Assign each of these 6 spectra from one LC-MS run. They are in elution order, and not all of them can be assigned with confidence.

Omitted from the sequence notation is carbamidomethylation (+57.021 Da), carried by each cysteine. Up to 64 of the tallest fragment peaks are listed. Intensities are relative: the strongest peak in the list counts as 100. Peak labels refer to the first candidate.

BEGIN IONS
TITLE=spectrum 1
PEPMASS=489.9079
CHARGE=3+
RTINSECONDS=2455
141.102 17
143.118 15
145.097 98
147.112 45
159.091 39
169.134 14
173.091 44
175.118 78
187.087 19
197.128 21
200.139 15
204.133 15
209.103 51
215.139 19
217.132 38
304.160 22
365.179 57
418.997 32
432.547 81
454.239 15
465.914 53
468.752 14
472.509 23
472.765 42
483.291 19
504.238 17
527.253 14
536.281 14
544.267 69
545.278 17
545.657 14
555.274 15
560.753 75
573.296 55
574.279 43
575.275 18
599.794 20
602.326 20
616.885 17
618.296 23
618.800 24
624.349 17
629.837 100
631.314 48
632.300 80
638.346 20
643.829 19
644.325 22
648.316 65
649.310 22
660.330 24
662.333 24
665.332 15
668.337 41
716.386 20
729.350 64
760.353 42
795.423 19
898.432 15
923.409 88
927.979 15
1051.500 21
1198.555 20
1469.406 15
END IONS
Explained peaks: y1+ (147.112), y2+ (204.133), y5+ (544.267), y7+ (760.353), y8+ (923.409), y9+ (1051.500), y10+ (1198.555), y10++ (599.794), y11++ (648.316), y11+++ (432.547), b2+ (173.091), a2+ (145.097), internal PFKY (536.281)
Best hit: TAPFKYESPENGK (very high, 99%)
Theoretical neutral mass: 1466.7042 Da | Explained intensity: 29% | From protein: Myeloid cell nuclear differentiation antigen (MNDA, P41218) | Taxon: Homo sapiens | Precursor neutral mass: 1466.702 Da | Order not shown by the fragments: T1-A2, E7-S8, P9-N11

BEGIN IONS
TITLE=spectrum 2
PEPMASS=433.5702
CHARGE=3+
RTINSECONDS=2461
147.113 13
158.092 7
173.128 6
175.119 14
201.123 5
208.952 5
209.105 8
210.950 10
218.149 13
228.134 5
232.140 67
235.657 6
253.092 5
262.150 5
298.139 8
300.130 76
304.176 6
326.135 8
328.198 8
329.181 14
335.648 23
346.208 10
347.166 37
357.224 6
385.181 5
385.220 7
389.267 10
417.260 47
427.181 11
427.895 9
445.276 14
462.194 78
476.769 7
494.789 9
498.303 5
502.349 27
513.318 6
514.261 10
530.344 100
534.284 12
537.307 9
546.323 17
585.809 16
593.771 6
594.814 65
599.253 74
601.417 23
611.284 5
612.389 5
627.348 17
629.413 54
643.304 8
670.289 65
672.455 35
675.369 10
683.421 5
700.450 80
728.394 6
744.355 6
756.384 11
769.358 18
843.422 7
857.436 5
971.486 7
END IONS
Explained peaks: y1+ (175.119), y2+ (232.140), y3+ (347.166), y4+ (462.194), y5+ (599.253), y5++ (300.130), y6+ (670.289), y6++ (335.648), y7+ (769.358), y7++ (385.181), b2+ (304.176), b3+ (417.260), b4+ (530.344), b5+ (629.413), b6+ (700.450), b8++ (476.769), b9++ (534.284), y1-NH3+ (158.092), b4-NH3+ (513.318), b5-NH3+ (612.389), b6-NH3+ (683.421), a3+ (389.267), a4+ (502.349), a5+ (601.417), a6+ (672.455), prec-NH3+++ (427.895), internal AH (209.105), internal HD (253.092)
Best hit: RFLIVAHDDGR (very high, 99%)
Theoretical neutral mass: 1297.6891 Da | Explained intensity: 71% | From protein: Fascin (FSCN1, Q16658) | Taxon: Homo sapiens | Precursor neutral mass: 1297.689 Da | Order not shown by the fragments: R1-F2

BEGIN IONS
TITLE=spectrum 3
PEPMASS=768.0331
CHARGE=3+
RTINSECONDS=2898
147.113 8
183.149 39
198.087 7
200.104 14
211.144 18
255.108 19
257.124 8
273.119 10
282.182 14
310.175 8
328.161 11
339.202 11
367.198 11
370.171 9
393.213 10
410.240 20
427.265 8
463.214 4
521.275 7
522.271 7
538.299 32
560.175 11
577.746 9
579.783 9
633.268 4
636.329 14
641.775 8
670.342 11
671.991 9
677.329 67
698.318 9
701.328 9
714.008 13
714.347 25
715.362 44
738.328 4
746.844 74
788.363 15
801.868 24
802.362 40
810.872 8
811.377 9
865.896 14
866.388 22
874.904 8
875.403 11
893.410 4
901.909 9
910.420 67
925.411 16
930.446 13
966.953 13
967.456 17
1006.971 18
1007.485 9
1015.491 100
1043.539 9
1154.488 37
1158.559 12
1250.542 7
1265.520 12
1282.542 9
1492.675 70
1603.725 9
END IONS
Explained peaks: y1+ (147.113), y2+ (310.175), y3+ (367.198), y6+ (701.328), y7+ (788.363), y8+ (925.411), y8++ (463.214), y11+ (1154.488), y11++ (577.746), y12+ (1282.542), y12++ (641.775), y13++ (698.318), y14+ (1492.675), y14++ (746.844), y15++ (810.872), y16++ (874.904), y17++ (910.420), y18++ (966.953), y19++ (1015.491), y19+++ (677.329), b3+ (273.119), b4+ (370.171), y4-NH3++ (257.124), y12-NH3+ (1265.520), y12-NH3++ (633.268), y14-NH3++ (738.328), y15-NH3+ (1603.725), y15-H2O++ (801.868), y15-NH3++ (802.362), y16-H2O++ (865.896), y16-NH3++ (866.388), y17-NH3++ (901.909), y19-NH3++ (1006.971), b3-H2O+ (255.108), internal PI-CO (183.149), internal AQ (200.104), internal PI (211.144), internal PIA (282.182), internal AQQ (328.161), internal QPI (339.202), internal QPIA (410.240), internal PIAQQ (538.299), y15++ 13C (811.377), y16++ 13C (875.403), y18++ 13C (967.456)
Best hit: GSQPIAQQPLQGGDHSGNYGYK (very high, 99%)
Theoretical neutral mass: 2301.0774 Da | Explained intensity: 81% | From protein: Heterogeneous nuclear ribonucleoprotein Q (SYNCRIP, O60506) | Taxon: Homo sapiens | Precursor neutral mass: 2301.077 Da | Order not shown by the fragments: G1-Q3, G12-D14, G17-Y19

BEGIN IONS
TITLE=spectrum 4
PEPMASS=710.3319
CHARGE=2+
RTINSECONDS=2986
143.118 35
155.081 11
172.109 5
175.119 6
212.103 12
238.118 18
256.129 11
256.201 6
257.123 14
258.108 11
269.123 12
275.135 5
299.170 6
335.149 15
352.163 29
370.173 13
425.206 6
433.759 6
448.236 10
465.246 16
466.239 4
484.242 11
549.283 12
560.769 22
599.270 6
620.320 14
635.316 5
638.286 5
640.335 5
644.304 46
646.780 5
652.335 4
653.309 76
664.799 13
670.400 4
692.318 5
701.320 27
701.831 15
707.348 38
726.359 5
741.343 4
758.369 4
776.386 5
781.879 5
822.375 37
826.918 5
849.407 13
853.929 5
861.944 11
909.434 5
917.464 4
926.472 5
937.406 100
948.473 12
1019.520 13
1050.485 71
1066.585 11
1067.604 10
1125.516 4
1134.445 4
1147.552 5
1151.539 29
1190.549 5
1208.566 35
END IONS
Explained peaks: y1+ (175.119), y2+ (335.149), y3+ (448.236), y4+ (549.283), y5+ (620.320), y6+ (707.348), y7+ (822.375), y8+ (937.406), y9+ (1050.485), y10+ (1151.539), y11+ (1208.566), y12++ (653.309), b3+ (212.103), b4+ (269.123), b5+ (370.173), y11-H2O+ (1190.549), y12-H2O++ (644.304), b5-H2O+ (352.163), b6-H2O+ (465.246), prec-H2O++ (701.320), internal GP (155.081), internal PGT-H2O (238.118), internal PGT (256.129), internal PGTLD (484.242), internal PGTLDD (599.270)
Best hit: GGPGTLDDSATICR (very high, 99%)
Theoretical neutral mass: 1418.6460 Da | Explained intensity: 68% | From protein: Transcription intermediary factor 1-beta (TRIM28, Q13263) | Taxon: Homo sapiens | Precursor neutral mass: 1418.649 Da | Order not shown by the fragments: none

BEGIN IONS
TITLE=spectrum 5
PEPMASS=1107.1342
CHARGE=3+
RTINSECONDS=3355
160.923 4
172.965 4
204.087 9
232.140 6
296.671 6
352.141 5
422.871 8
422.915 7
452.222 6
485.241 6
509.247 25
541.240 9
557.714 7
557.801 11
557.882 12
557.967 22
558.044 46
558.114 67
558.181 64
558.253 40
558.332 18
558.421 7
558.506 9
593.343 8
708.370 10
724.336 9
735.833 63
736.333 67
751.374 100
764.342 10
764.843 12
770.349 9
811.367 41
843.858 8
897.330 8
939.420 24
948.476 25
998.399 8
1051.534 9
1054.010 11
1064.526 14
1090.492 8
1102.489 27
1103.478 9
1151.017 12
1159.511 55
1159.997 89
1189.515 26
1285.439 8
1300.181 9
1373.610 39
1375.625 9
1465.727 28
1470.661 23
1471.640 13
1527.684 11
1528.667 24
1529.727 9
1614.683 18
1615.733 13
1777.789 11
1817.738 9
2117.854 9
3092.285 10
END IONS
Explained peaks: y2+ (232.140), y4+ (452.222), y5+ (509.247), y7+ (724.336), y8+ (811.367), y9+ (939.420), y10+ (1102.489), y11+ (1189.515), y13+ (1373.610), y14+ (1470.661), y14++ (735.833), y15+ (1527.684), y15++ (764.342), y17+ (1777.789), y23++ (1159.997), b8-NH3+ (897.330), y14++ 13C (736.333), y15++ 13C (764.843)
Best hit: GYSQSNYNSPGSGQN[Deamidated]YSGPPSSYQSSQGGYGR (very low, 30%); or GYSQSNYN[Deamidated]SPGSGQNYSGPPSSYQSSQGGYGR (very low, 15%); or GYSQSNYNSPGSGQ[Deamidated]NYSGPPSSYQSSQGGYGR (very low, 15%); or GYSQSNYNSPGSGQNYSGPPSSYQSSQGGYGR at M+1 (very low, 10%)
Precursor neutral mass: 3318.381 Da

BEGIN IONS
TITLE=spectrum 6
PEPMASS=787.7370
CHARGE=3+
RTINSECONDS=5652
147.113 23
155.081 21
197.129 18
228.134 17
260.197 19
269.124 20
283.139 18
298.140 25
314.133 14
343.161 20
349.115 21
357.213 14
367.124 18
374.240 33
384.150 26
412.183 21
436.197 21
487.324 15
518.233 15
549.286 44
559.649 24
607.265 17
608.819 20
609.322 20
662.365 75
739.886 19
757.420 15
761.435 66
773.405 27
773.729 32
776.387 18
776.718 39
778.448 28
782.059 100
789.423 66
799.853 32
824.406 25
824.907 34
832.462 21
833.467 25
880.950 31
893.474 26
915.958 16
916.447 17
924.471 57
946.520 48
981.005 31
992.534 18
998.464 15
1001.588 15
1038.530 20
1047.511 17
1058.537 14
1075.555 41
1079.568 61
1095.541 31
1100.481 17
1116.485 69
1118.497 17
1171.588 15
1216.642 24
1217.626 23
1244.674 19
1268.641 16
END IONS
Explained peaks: y1+ (147.113), y2+ (260.197), y3+ (374.240), y4+ (487.324), y6+ (778.448), y7+ (893.474), y8+ (992.534), y9+ (1079.568), y10+ (1216.642), y10++ (608.819), y14++ (824.406), y15++ (880.950), y16++ (924.471), y17++ (981.005), y18++ (1038.530), y19++ (1095.541), y3-NH3+ (357.213), y16-NH3++ (915.958), b2-NH3+ (269.124), b3-NH3+ (384.150), prec-NH3+++ (782.059), internal NDL (343.161), y10++ 13C (609.322), y14++ 13C (824.907)
Best hit: [Carbamyl]-KNDLSICGTLHSVDQYLNIK (very high, 99%)
Theoretical neutral mass: 2360.1794 Da | Explained intensity: 40% | From protein: U6 snRNA-associated Sm-like protein LSm2 (LSM2, Q9Y333) | Taxon: Homo sapiens | Precursor neutral mass: 2360.189 Da | Order not shown by the fragments: C7-L10, Q15-Y16

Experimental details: In terms of species, the sample is from Homo sapiens. Recorded for this sample: strain: NB4; material: cells; medium: RPMI-1640; method: label-free nanoLC-MS/MS, Q Exactive, Top10 HCD. Note that fragmentation was by HCD.